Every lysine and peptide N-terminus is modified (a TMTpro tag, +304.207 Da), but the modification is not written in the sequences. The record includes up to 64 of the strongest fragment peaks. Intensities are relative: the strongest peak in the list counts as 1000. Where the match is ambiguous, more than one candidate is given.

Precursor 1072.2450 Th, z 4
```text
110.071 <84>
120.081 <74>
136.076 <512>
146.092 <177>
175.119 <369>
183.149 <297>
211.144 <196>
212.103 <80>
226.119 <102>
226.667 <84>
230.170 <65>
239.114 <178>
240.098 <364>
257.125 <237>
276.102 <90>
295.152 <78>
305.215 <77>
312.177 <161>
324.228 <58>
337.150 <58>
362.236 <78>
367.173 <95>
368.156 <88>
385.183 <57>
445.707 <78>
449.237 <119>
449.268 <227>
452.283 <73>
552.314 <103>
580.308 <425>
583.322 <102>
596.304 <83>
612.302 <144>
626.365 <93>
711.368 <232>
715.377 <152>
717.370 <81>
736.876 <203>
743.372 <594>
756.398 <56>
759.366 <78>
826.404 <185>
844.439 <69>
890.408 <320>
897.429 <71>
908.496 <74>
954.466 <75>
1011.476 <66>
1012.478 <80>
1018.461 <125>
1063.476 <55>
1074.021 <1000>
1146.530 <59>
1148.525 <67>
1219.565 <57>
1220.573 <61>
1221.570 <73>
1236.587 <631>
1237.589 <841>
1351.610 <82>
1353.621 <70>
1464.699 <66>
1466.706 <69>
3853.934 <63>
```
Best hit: GSMYM[Oxidation]QQQQPLLSTQDFNM[Oxidation]AADIDPQNADVYHHR 0.98
Mods: oxidation on M5 and oxidation on M19; Share of listed intensity explained: 68%; Bonds covered: 17 of 33; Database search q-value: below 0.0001; Measured neutral mass: 4284.951 Da; Order taken from the database: Q8-D22, P25-Q26, A28-D29
Interpreted peaks: {"y1": 175.119, "y2": 312.177, "y3": 449.237, "y4": 612.302, "y5": 711.368, "y7": 897.429, "y8": 1011.476, "y10": 1236.587, "y11": 1351.610, "y12": 1464.699, "b1": 362.236, "b2": 449.268, "b3": 580.308, "b4": 743.372, "b5": 890.408, "b6": 1018.461, "b7": 1146.530, "y2-NH3": 295.152, "y10-NH3": 1219.565, "b5-CH4SO": 826.404, "b6-CH4SO": 954.466, "a3": 552.314, "a4": 715.377, "PL-CO internal": 183.149, "PL internal": 211.144, "QP internal": 226.119, "QQ internal": 257.125, "M[Oxidation]Q internal": 276.102, "PLL internal": 324.228, "QQQ internal": 385.183, "QPLL internal": 452.283, "immonium H": 110.071, "immonium F": 120.081, "immonium Y": 136.076, "intact tag": 305.215, "y8 13C": 1012.478, "y10-NH3 13C": 1220.573, "y10-NH3 13C2": 1221.570, "y10 13C": 1237.589}

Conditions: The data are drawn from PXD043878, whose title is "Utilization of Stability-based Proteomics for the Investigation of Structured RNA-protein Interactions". The sample was taken from Homo sapiens. The protease used was trypsin. The mass spectrometer used was Orbitrap Exploris 480, with HCD as the fragmentation method.